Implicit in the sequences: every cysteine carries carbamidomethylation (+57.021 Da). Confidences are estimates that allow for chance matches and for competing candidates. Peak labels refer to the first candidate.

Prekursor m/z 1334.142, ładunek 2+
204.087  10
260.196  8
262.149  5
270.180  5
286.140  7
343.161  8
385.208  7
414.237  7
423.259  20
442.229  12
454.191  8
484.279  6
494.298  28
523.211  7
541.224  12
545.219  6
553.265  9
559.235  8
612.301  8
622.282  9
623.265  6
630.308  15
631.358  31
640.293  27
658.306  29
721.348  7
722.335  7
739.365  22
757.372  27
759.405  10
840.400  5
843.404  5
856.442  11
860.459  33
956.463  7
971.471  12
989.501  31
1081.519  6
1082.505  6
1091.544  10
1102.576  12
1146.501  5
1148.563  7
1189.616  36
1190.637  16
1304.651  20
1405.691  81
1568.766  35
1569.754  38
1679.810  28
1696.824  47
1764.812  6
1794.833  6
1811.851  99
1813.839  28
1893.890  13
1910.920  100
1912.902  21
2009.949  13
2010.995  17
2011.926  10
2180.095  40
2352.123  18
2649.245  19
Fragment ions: 260.196 y2; 270.180 int GLV; 286.140 int N[+0.9840]GL; 343.161 int VDQ; 385.208 int N[+0.9840]GLV; 423.259 y3; 442.229 int VVDQ; 494.298 y4; 545.219 b6; 630.308 a7; 631.358 y5; 640.293 b7-18; 658.306 b7; 739.365 b8-18; 757.372 b8; 759.405 y6; 840.400 y14-17^2; 856.442 b9; 860.459 y7; 971.471 b10; 989.501 y8; 1081.519 b11-18; 1082.505 b11-17; 1102.576 y9; 1189.616 y10; 1304.651 y11; 1405.691 y12; 1568.766 y13; 1679.810 y14-17; 1696.824 y14; 1794.833 y15-17; 1811.851 y15; 1893.890 y16-17; 1910.920 y16; 2009.949 y17; 2180.095 y19; 2352.123 y21
Potential peptides:
#1 VSEGN[+0.9840]GLVVDQYTDSLETQHAYIK	firm, 98%
Chemical formula: C116H179N29O43 | Backbone bonds with an ion: 19 of 23 | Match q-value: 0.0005 | Protein's organism: Danio rerio | Observed mass: 2666.269 Da

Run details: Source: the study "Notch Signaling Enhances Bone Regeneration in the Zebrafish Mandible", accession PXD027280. Species sampled: Danio rerio. The study asks how Notch signaling affects bone regeneration after mandibular injury in zebrafish, using pharmacological Notch inhibition and conditional transgenic Notch stimulation. Proteomics of the regenerating mandible tissue was used to examine how Notch shapes the metabolic landscape of the callus. Sample details: material: regenerating mandible tissue. The peptides result from digestion with trypsin. Instrument: Q Exactive HF. These are deconvoluted peaks, so an ion of higher charge, the precursor included, can appear at its 1+ m/z.